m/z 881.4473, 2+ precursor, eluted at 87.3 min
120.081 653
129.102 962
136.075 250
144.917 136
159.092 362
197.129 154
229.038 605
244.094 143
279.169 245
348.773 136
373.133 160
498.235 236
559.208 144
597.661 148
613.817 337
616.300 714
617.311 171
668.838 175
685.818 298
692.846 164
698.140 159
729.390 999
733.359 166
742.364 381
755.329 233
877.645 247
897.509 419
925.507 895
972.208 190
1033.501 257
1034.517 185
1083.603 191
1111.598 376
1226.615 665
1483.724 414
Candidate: KRTDDIPVWDQEFL (confidence 0.90)
Chemical formula: C80H120N20O25; Monoisotopic mass: 1760.8733 Da; Backbone bonds with an ion: 6 of 13; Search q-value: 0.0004; Protein: S-phase kinase-associated protein 1 (SKP1, P63208); Protein positions: 80-93
Explained peaks:
m/z 120.08: imm F
m/z 159.09: imm W
m/z 197.13: internal PV
m/z 244.09: internal DQ
m/z 279.17: y2
m/z 373.13: internal DQE
m/z 498.24: internal PVWD
m/z 613.82: b10^2
m/z 616.30: b5
m/z 668.84: b11-H2O^2
m/z 729.39: b6
m/z 733.36: b12-H2O^2
m/z 742.36: b12^2
m/z 925.51: b8
m/z 1033.50: y8
m/z 1083.60: a9
m/z 1111.60: b9
m/z 1226.62: b10
m/z 1483.72: b12

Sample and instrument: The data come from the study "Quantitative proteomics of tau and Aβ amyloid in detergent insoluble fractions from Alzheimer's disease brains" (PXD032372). Taxonomy: Homo sapiens. Sample details: material: frontal cortex; clinical group: Alzheimer's disease. Cleaved with Lys-N. Tandem mass spectra were obtained on Orbitrap Eclipse by means of HCD fragmentation.